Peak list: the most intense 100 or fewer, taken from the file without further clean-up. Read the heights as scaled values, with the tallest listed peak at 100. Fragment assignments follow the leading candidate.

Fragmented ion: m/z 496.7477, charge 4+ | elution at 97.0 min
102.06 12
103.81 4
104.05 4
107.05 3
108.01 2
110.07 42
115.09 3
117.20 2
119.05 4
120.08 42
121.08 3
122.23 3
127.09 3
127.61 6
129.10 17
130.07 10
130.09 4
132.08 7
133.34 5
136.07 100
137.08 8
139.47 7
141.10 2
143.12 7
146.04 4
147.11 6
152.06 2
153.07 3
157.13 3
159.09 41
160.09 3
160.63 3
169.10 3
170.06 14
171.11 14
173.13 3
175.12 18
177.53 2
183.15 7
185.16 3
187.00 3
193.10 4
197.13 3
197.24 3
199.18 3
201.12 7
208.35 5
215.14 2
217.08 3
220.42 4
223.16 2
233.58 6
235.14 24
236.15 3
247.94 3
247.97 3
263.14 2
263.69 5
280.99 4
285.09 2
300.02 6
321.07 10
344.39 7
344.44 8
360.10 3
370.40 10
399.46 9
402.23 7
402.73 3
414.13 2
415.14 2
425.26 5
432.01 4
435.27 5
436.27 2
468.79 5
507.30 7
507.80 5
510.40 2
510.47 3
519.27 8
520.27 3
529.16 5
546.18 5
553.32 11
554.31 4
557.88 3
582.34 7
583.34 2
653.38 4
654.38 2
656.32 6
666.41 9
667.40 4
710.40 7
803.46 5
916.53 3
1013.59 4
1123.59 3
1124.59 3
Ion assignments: 175.12 y1 +R | 425.26 y3 +HI | 553.32 y4 +Q | 666.41 y5 +I | 803.46 y6 +H | 402.23 y6++ | 916.53 y7 +L | 1013.59 y8 +P | 507.30 y8++ | 263.14 b2 +YV | 235.14 a2 | 360.10 internal-DED | 546.18 internal-WDED | 102.06 imm. E | 110.07 imm. H | 136.07 imm. Y | 159.09 imm. W | 137.08 imm. Y M+1 | 160.09 imm. W M+1 | 236.15 a2 M+1 | 402.73 y6++ M+1 | 507.80 y8++ M+1
ID: YVWDEDYPLHIQHIR 99%
Modifications: none | Molecular formula: C93H130N24O25 | Theoretical neutral mass: 1982.9639 Da | Share of listed intensity explained: 45% | Bonds covered: 8 of 14 | Protein match: DNA polymerase (2, P03680) | Residues whose order the peaks leave open: Y1-V2, W3-Y7, H13-I14

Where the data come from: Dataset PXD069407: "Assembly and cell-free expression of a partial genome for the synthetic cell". Sample conditions: material: cell-free expression reaction (PURE system); time: 16 h at 37 °C; extract: tryptic digest. The protease here was trypsin. The peptides were measured on Q Exactive.